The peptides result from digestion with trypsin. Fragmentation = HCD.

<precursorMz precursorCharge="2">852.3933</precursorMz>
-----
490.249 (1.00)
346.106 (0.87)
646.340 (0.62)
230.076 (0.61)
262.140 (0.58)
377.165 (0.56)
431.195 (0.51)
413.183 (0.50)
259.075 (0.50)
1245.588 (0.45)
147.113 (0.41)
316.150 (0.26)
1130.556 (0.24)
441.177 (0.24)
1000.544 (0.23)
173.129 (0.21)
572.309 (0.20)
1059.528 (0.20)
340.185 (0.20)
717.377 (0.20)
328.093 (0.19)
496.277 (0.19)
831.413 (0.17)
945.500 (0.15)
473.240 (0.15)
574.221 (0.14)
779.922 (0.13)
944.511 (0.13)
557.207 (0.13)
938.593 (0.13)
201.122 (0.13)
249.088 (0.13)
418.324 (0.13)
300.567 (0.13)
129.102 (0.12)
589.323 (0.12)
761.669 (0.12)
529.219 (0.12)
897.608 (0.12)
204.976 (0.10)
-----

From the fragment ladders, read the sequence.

A precursor at m/z 852.3933 with charge 2+ means a neutral mass of 1702.772 Da.

We read the y series from the C-terminus, starting from water plus a proton (19.018):
y1 147.113: +128.095 = K
y2 262.140: +115.027 = D
y3 377.165: +115.025 = D
y4 490.249: +113.084 = L/I
y5 589.323: +99.074 = V
y6 646.340: +57.017 = G
y7 717.377: +71.037 = A
y8 831.413: +114.036 = N
y9 944.511: +113.098 = L/I
y10 1059.528: +115.017 = D
y11 1130.556: +71.028 = A
y12 1245.588: +115.032 = D
From the last y ion to the whole peptide (MH+): 458.19 = an unassigned stretch

b-ion series, N-terminus onward, starting at 1.007 (a proton):
b2 259.075: +258.068 = a gap consistent with E + E
b3 346.106: +87.031 = S
b5 574.221: +228.115 = a gap that may be D + L/I, or E + V (this step gives no order)

Across the two ladders, b 346.106 to the complement of y 1245.588: 113.09 = L/I

Putting the steps together: [258.068]SLDADLNAGVLDDK. This is not a full sequence. Mass does not tell L from I, so L stands for either.

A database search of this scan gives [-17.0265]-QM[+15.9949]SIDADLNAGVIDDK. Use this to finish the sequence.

The gap of 258.068 is [-17.0265]-QM[+15.9949], calculated 258.067.
The peptide's calculated mass is 1702.772 Da.

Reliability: 99%
Peak identities: y1 at 147.113 | y2 at 262.140 | y3 at 377.165 | y4 at 490.249 | y5 at 589.323 | y6 at 646.340 | y7 at 717.377 | y8 at 831.413 | y9 at 944.511 | y10 at 1059.528 | y11 at 1130.556 | y12 at 1245.588 | b2 at 259.075 | b3 at 346.106 | b5 at 574.221 | y1-H2O at 129.102 | b3-H2O at 328.093 | b4-H2O at 441.177 | internal-SI-CO at 173.129 | internal-SI at 201.122 | internal-SID at 316.150